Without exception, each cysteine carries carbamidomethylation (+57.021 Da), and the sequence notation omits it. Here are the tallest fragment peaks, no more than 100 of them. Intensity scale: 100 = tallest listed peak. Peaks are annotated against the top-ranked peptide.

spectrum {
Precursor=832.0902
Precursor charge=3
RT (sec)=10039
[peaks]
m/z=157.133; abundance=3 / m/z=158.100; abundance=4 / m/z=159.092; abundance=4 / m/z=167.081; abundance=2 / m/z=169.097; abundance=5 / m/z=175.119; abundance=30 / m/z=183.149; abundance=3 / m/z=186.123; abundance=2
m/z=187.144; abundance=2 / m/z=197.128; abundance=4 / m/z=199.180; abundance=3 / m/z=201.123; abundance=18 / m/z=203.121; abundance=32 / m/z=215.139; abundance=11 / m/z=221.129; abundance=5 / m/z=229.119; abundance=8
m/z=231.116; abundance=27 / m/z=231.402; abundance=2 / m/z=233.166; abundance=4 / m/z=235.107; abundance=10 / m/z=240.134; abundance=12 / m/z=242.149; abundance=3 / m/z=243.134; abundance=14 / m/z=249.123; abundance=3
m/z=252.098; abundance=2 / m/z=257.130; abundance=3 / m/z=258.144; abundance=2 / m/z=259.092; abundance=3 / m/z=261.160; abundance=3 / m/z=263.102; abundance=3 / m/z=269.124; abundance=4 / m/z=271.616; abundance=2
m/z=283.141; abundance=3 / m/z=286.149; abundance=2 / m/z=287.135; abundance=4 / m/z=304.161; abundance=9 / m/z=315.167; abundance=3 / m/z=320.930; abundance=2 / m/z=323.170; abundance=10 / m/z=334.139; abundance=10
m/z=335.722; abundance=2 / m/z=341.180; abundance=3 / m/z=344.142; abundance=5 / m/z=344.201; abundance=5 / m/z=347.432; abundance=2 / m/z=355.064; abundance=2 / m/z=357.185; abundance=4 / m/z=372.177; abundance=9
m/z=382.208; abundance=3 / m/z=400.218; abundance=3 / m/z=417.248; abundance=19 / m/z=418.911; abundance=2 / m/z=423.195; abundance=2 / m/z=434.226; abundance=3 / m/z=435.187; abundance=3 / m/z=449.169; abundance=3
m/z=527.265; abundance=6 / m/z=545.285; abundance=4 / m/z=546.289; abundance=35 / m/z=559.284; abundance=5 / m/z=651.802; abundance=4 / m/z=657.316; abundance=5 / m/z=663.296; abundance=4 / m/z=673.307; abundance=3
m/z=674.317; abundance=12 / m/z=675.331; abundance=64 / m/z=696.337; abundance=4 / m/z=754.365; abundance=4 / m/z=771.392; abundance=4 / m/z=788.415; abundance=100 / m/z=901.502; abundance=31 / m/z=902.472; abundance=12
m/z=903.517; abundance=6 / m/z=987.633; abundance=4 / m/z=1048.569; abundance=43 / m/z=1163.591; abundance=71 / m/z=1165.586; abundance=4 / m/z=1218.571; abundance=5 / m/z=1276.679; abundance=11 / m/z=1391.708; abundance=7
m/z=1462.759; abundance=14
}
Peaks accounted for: int(PA) 169.097, y1 175.119, int(IS) 201.123, a2 203.121, int(LE-CO) 215.139, int(TF-CO) 221.129, int(DI) 229.119, b2 231.116, int(FL-CO) 233.166, int(DF-CO) 235.107, int(PAA) 240.134, int(LE) 243.134, int(TF) 249.123, int(EE) 259.092, int(FL) 261.160, int(DF) 263.102, int(NPA) 283.141, y2-H2O 286.149, y2-NH3 287.135, y2 304.161, int(ISN) 315.167, int(FAD) 334.139, int(PAAT) 341.180, b3 344.201, int(LEE) 372.177, y3-NH3 400.218, y3 417.248, int(TFAD) 435.187, b5-H2O 527.265, y4 546.289, y5-H2O 657.316, y5 675.331, b7-NH3 696.337, y6-NH3 771.392, y6 788.415, y7 901.502, y8 1048.569, y9 1163.591, b12 1218.571, y10 1276.679, y11 1391.708, y12 1462.759
ID: MVISNPAATFADIDFLLEEIER (99%)
PTMs: none
Intensity explained: 81%
Bond coverage: 14 of 21
Precursor neutral mass: 2493.249 Da
Residues the ladder does not order: M1-V2, S4-F10

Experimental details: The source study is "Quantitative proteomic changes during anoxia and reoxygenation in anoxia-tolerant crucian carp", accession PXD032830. Sample details: organism: Carassius carassius. Proteins were proteolysed with trypsin. Tandem mass spectra were obtained on Q Exactive.